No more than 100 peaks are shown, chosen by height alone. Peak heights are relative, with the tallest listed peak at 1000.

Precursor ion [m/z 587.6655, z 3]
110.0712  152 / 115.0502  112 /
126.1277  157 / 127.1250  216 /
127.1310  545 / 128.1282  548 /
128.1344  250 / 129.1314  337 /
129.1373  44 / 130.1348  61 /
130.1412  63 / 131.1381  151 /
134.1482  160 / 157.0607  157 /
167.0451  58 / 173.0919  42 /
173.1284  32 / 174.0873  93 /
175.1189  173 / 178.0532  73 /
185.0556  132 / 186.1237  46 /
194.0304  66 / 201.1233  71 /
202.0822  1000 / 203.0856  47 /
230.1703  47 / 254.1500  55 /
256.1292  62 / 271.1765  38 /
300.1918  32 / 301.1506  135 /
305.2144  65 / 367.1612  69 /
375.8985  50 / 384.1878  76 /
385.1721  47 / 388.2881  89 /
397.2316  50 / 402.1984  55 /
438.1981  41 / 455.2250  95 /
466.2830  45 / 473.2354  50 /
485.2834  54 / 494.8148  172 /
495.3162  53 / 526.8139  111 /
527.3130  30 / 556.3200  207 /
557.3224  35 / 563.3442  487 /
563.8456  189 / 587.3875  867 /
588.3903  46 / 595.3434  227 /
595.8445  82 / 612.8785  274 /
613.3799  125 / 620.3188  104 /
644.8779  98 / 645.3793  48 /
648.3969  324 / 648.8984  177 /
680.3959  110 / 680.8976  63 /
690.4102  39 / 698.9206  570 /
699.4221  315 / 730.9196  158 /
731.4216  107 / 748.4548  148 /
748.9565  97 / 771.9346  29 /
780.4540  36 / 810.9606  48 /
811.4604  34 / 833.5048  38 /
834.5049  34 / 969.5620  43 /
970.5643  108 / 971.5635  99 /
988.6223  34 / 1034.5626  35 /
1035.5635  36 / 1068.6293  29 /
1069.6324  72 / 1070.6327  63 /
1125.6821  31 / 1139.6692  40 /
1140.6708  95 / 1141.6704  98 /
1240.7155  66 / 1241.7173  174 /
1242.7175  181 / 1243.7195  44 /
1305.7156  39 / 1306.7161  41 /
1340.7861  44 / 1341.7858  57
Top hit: SNVTAVHK[TMTpro]ANIM[Oxidation]R
Est. probability: 99%
Runners-up: none
Calculated mass: 1759.9688 Da
Error: +3.3 ppm
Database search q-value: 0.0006
From protein: Isocitrate dehydrogenase [NAD] subunit alpha, mitochondrial (Idh3a, Q9D6R2)
Position in protein: 193-205
Protein's organism: Mus musculus
Precursor neutral mass: 1759.975 Da
Order not shown by the fragments: S1-N2, A9-M12
Interpreted peaks:
b2 202.0822
y10-CH4SO++ 698.9206
reporter 128.1282
reporter 127.1310
y7-CH4SO++ 563.3442
reporter 129.1314
y9-CH4SO++ 648.3969
y10-CH4SO++ 13C 699.4221
y8-CH4SO++ 612.8785
reporter 128.1344
y7++ 595.3434
reporter 127.1250
y5-CH4SO 556.3200
y7-CH4SO++ 13C 563.8456
y9-CH4SO++ 13C 648.8984
y1 175.1189
y6-CH4SO++ 494.8148
reporter 134.1482
y10++ 730.9196
reporter 126.1277
immonium H 110.0712
reporter 131.1381
y11-CH4SO++ 748.4548
b3 301.1506
b2-NH3 185.0556
y8-CH4SO++ 13C 613.3799
y6++ 526.8139
y9++ 680.3959
y10++ 13C 731.4216
y5 620.3188
y8++ 644.8779
b8 1141.6704
y11-CH4SO++ 13C 748.9565
b5-H2O 455.2250
a2 174.0873
y7++ 13C 595.8445
b4-H2O 384.1878
tag ion 305.2144
y9++ 13C 680.8976
reporter 130.1412
reporter 130.1348
b4 402.1984
y4-CH4SO 485.2834
y6-CH4SO++ 13C 495.3162
b5 473.2354
y8++ 13C 645.3793
b2 13C 203.0856
b4-NH3 385.1721
reporter 129.1373
y11++ 780.4540
y5-CH4SO 13C 557.3224
y6-CH4SO 988.6223
y7-CH4SO 1125.6821
y6++ 13C 527.3130
y11-NH3++ 771.9346

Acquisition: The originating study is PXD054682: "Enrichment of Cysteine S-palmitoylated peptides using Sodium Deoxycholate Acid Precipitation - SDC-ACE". The study's record names Acyrthosiphon pisum and Mus musculus. The study introduces SDC-ACE, an enrichment method for S-palmitoylated peptides based on their co-precipitation with sodium deoxycholate under acidic conditions. It is applied to mouse brain, to six mouse tissues compared by TMTpro labelling, and to brains of diabetic db/db mice versus wild type. The digest was prepared with trypsin. Fragment ions were generated by HCD.